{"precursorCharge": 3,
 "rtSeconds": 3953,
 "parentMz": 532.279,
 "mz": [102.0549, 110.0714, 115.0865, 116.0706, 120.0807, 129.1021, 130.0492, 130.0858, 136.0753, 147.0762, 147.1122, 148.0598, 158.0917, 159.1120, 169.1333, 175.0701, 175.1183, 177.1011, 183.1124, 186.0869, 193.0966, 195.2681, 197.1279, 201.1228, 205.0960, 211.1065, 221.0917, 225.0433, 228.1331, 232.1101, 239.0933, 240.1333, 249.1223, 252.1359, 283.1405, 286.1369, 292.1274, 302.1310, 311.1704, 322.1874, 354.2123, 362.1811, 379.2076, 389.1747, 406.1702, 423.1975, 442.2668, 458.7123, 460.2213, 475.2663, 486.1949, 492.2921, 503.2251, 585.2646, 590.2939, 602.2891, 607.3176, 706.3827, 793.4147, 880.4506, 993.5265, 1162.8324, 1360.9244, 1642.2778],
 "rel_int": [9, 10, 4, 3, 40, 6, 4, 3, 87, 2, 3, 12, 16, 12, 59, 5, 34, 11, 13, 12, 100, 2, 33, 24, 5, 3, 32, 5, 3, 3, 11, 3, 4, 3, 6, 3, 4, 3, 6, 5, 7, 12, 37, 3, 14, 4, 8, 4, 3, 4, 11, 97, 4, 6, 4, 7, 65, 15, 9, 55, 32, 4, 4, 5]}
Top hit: GYANPVISSVDLGFR - 0.99
PTMs: none | Explained intensity: 86% | Stretches of unproven order: G1-Y2
Annotation: 120.0807 -> imm F, 136.0753 -> imm Y, 147.0762 -> int(SS-CO), 158.0917 -> y1-NH3, 169.1333 -> int(PV-CO), 175.0701 -> int(SS), 175.1183 -> y1, 177.1011 -> int(GF-CO), 183.1124 -> int(IS-H2O), 186.0869 -> int(AN), 193.0966 -> a2, 197.1279 -> int(PV), 201.1228 -> int(IS), 205.0960 -> int(GF), 221.0917 -> b2, 283.1405 -> int(ANP), 286.1369 -> int(DLG), 292.1274 -> b3, 302.1310 -> int(SVD), 311.1704 -> int(NPV), 322.1874 -> y2, 362.1811 -> y3-NH3, 379.2076 -> y3, 406.1702 -> b4, 475.2663 -> y4-NH3, 486.1949 -> b5-NH3, 492.2921 -> y4, 503.2251 -> b5, 585.2646 -> b6-NH3, 590.2939 -> y5-NH3, 602.2891 -> b6, 607.3176 -> y5, 706.3827 -> y6, 793.4147 -> y7, 880.4506 -> y8, 993.5265 -> y9

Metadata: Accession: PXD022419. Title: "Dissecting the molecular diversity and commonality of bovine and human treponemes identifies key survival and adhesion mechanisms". The sample: material: cell pellet. Enzyme: trypsin. Acquired on Q Exactive.